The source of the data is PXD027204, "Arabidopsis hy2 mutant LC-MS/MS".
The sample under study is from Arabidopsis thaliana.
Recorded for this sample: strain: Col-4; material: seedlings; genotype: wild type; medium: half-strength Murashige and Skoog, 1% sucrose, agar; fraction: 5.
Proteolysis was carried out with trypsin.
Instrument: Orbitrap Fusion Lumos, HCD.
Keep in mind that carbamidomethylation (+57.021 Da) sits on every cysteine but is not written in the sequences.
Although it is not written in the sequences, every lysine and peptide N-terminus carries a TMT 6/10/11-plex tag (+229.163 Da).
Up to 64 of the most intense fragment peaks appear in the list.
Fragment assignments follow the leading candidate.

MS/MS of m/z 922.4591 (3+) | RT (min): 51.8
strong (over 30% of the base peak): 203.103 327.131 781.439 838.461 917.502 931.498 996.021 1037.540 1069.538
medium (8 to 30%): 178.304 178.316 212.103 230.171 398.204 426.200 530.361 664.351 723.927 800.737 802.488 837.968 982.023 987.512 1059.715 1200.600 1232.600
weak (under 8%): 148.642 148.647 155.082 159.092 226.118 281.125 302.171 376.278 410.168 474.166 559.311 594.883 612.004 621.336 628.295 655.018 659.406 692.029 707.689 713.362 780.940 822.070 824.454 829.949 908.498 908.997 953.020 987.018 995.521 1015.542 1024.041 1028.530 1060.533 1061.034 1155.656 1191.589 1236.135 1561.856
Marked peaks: 155.082: internal-PG, 159.092: immonium W, 203.103: y2, 212.103: internal-PGG, 230.171: cleaved tag, 302.171: y3, 327.131: internal-PGGD, 426.200: internal-PGGDV, 530.361: b3²⁺, 594.883: b4²⁺, 628.295: y7, 659.406: b5²⁺, 723.927: b6²⁺, 781.439: b7²⁺, 829.949: b8-NH3²⁺, 838.461: b8²⁺, 931.498: b9²⁺, 987.018: b10-H2O²⁺, 987.512: b10-NH3²⁺, 996.021: b10²⁺, 1059.715: b3, 1060.533: b11-H2O²⁺, 1061.034: b11-NH3²⁺, 1069.538: b11²⁺, 1232.600: b15²⁺
Interpretation: KKDEEEDNWEM[Oxidation]PGGDVPS (0.99)
Monoisotopic mass: 2764.3470 Da; Error: +3.1 ppm; Explained intensity: 62%; Bond coverage: 11 of 17; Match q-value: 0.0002; Order taken from the database: K1-D3, P12-D15, P17-S18